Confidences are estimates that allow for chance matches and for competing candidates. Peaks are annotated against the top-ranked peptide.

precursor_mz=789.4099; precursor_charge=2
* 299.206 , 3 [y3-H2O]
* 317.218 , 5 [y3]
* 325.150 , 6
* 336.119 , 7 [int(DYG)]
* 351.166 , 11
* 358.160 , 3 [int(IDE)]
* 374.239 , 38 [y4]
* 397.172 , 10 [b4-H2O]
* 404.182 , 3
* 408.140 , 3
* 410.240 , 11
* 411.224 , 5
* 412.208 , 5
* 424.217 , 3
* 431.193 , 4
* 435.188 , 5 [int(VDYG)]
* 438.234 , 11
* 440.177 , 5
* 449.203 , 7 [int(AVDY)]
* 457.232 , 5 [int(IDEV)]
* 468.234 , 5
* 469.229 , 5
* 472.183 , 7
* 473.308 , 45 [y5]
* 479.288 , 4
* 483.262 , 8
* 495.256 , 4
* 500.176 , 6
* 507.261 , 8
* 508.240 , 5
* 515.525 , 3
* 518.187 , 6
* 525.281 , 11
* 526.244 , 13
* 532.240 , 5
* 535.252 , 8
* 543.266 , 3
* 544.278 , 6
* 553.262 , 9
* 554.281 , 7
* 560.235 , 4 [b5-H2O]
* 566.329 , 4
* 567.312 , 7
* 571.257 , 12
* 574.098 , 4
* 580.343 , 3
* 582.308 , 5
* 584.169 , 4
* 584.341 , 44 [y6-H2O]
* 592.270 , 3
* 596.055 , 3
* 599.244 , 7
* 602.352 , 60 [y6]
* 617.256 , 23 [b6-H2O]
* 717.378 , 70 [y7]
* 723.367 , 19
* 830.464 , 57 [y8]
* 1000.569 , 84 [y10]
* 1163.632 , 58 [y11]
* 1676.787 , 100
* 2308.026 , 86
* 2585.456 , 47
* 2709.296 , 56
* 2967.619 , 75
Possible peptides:
1. EAVDYGLIDEVGGLK - 0.99
Modifications: none
Theoretical neutral mass: 1576.7985 Da
Share of listed intensity explained: 46%
Cleavages seen: 8 of 14
Protein: Protein export-enhancing factor (tepA, Q18BJ0)
Protein's organism: Clostridioides difficile
Order not shown by the fragments: E1-D4, G6-L7, G13-K15

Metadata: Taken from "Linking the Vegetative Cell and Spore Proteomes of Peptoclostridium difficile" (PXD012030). Taxonomy: Clostridioides difficile 630. Sample details: strain: 630; method: 15N metabolic labelling; ZIC-HILIC fractionation; nanoLC FT-ICR MS/MS. Peptides were generated by digestion with trypsin.